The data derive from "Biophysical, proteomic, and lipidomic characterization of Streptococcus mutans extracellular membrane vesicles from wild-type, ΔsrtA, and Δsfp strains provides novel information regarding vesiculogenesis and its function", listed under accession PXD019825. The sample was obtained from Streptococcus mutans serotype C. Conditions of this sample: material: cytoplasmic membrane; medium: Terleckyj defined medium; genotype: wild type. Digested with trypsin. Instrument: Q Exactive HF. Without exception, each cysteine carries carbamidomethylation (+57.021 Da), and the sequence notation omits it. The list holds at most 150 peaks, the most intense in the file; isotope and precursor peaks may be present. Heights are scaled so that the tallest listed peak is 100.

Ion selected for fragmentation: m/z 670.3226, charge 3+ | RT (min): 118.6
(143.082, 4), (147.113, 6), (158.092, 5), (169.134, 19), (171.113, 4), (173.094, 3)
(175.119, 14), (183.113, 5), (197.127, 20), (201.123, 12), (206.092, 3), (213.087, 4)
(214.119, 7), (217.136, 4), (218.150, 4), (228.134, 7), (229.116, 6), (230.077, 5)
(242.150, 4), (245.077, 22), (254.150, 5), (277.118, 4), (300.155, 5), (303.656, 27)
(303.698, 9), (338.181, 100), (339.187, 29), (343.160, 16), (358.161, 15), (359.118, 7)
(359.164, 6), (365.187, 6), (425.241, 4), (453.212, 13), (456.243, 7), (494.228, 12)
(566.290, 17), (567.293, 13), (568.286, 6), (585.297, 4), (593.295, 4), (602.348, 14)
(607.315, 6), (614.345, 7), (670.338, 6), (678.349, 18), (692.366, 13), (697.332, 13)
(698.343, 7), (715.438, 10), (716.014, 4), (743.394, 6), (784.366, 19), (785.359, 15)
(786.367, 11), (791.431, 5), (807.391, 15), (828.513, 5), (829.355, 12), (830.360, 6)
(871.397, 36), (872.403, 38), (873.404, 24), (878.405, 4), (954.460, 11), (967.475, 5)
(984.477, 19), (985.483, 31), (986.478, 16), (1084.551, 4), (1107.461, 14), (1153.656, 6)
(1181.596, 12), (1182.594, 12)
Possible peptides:
1) EDLLNDEPVLSSMLDYR (prob. 99%)
Mods: none | Monoisotopic mass: 2007.9459 Da | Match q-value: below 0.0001 | Protein match: Phosphoserine aminotransferase (serC, Q8DSV3) | Position in protein: 213-229 | Protein's organism: Streptococcus mutans | Observed mass: 2007.946 Da
Interpreted peaks: 338.181 y2, 872.403 y7 iso1, 871.397 y7, 339.187 y2 iso1, 873.404 y7 iso2, 245.077 b2, 984.477 y8, 784.366 y6, 566.290 y4, 343.160 int(LND), 358.161 b3, 175.119 y1, 567.293 y4 iso1, 697.332 y5, 453.212 y3, 829.355 b7, 359.118 int(NDE), 456.243 int(DLLN), 830.360 b7 iso1, 359.164 b3 iso1, 158.092 y1-NH3